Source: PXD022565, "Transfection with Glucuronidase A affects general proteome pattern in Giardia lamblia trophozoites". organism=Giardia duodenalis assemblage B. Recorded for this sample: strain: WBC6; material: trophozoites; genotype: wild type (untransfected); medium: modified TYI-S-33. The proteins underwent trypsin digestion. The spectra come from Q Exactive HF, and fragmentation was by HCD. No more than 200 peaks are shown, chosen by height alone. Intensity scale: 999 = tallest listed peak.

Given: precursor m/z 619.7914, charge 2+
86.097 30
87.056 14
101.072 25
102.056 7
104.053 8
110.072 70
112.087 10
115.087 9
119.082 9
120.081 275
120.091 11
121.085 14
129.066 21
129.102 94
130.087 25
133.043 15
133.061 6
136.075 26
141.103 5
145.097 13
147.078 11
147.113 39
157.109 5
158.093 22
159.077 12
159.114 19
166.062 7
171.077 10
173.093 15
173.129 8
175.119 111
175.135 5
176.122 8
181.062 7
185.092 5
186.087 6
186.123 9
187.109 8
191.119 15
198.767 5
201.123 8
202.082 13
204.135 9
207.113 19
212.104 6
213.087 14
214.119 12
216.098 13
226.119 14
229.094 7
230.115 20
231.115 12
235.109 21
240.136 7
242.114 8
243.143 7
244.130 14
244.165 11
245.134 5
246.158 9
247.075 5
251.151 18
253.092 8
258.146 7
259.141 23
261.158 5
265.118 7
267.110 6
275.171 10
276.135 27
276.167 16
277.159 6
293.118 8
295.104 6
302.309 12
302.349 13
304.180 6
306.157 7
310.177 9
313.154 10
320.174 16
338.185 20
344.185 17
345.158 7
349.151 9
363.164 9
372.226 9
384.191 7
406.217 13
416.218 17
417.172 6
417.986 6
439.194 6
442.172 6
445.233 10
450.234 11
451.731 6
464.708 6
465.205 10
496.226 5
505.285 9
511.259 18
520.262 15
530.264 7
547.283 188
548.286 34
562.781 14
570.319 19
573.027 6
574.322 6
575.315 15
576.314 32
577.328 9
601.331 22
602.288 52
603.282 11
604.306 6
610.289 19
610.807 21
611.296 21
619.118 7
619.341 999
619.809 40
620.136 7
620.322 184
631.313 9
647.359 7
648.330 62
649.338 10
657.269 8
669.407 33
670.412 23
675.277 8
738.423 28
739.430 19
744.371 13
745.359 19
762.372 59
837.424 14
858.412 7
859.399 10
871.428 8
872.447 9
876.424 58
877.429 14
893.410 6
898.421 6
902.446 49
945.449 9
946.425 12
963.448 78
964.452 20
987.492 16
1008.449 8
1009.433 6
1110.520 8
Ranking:
  GAFSNNTPSSTR: very high, 99%
PTMs: none
Matched intensity: 32%
Backbone bonds with an ion: 9 of 11
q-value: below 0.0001
Order not fixed by the main ion series: G1-A2
Fragment assignments:
- y1, 175.119
- y2, 276.167
- y4, 450.234
- y5, 547.283
- y6, 648.330
- y7, 762.372
- y8, 876.424
- y9, 963.448
- y10, 1110.520
- b2, 129.066
- b3, 276.135
- b4, 363.164
- y1-H2O, 157.109
- y1-NH3, 158.093
- y2-NH3, 259.141
- y5-NH3, 530.264
- y6-NH3, 631.313
- y7-H2O, 744.371
- y8-H2O, 858.412
- y8-NH3, 859.399
- y9-H2O, 945.449
- y9-NH3, 946.425
- b4-H2O, 345.158
- b7-NH3, 675.277
- a2, 101.072
- int PS, 185.092
- int SN, 202.082
- int FS-CO, 207.113
- int NT, 216.098
- int NN, 229.094
- int FS, 235.109
- int FSN, 349.151
- int SNNT, 417.172
- imm(N), 87.056
- imm(R-NH3), 112.087
- imm(F), 120.081
- imm(F) isotope, 121.085
- y1 isotope, 176.122
- y5 isotope, 548.286
- y6 isotope, 649.338
- y8 isotope, 877.429
- y9 isotope, 964.452